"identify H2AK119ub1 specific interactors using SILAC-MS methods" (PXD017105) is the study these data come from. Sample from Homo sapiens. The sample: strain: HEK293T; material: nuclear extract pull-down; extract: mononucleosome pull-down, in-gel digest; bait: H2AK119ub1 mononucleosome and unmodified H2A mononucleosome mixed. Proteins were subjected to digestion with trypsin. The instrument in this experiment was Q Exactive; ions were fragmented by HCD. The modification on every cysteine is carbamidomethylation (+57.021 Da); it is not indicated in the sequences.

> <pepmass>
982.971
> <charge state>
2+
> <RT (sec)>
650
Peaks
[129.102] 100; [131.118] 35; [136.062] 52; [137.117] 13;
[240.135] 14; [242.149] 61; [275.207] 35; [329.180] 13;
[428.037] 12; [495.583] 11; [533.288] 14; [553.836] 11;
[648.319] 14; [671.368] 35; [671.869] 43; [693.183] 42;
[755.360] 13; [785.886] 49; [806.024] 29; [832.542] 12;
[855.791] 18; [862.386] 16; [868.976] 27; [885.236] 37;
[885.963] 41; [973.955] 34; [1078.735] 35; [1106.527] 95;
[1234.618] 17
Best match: LQSEDSAKTEEVDEEKK 90%
PTMs: none
Theoretical neutral mass: 1963.9222 Da
Matched intensity: 43%
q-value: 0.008
Source protein: Tyrosine-protein kinase BAZ1B (BAZ1B, Q9UIG0)
Residues: 1122-1138
Protein's organism: Homo sapiens
Residues the ladder does not order: L1-Q2, E4-A7, T9-V12
Identified fragments: 129.102 (y1-H2O) | 1106.527 (y9) | 242.149 (b2) | 275.207 (y2) | 973.955 (parent-H2O++) | 1234.618 (y10) | 862.386 (y15++) | 533.288 (y4) | 648.319 (y5) | 329.180 (b3)